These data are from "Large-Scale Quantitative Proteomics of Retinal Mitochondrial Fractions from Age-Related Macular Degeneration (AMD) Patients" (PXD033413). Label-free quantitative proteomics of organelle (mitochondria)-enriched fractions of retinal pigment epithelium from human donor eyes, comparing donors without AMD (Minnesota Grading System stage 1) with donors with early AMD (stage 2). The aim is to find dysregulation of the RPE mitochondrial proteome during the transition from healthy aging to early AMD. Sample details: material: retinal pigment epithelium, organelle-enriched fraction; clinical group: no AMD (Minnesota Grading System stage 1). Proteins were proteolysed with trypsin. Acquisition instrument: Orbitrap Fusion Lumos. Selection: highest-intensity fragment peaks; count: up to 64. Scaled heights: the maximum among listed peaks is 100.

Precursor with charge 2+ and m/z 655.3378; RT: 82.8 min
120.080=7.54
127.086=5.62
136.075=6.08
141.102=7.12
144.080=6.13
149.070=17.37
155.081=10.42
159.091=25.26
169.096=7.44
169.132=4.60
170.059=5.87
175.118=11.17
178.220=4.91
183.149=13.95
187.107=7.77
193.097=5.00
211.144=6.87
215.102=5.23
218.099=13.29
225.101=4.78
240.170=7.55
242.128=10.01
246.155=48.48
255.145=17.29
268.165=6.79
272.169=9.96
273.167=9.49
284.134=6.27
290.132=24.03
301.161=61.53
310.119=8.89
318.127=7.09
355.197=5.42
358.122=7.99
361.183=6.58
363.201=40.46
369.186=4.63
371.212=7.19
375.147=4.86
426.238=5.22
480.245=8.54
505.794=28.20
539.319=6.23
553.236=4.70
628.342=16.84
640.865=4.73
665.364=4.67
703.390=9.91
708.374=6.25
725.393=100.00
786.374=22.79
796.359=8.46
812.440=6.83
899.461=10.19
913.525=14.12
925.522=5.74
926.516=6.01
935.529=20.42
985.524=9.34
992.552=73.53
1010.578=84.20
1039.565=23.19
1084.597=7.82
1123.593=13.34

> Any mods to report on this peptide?
Yes. To report: deamidation on N10.

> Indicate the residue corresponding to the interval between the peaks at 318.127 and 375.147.
The distance between the peaks is 57.020, which fits the residue mass of glycine (G), 57.021.

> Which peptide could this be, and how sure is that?
WMGPIPPAVN(deam)AR (confident)

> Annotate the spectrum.
  175.118 y1
  246.155 y2
  361.183 y3
  628.342 y6
  725.393 y7
  363.201 y7 2+
  935.529 y9
  992.552 y10
  1123.593 y11
  318.127 b2
  375.147 b3
  290.132 a2
  127.086 int GP-CO
  141.102 int PA-CO
  155.081 int GP
  169.096 int PA
  183.149 int PI-CO
  187.107 int VN(deam)-CO
  211.144 int PI
  215.102 int VN(deam)
  268.165 int GPI
  480.245 int PPAVN(deam)
  159.091 immonium W

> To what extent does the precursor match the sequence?
Against the calculated m/z of 655.3397, the error is -2.9 ppm.

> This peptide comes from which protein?
Glutathione S-transferase kappa 1 (GSTK1, Q9Y2Q3), residues 214 to 225.

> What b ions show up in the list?
b2 and b3.

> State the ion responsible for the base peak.
m/z 725.393, ion y7, the last 7 residues (PPAVNAR), charge 1+.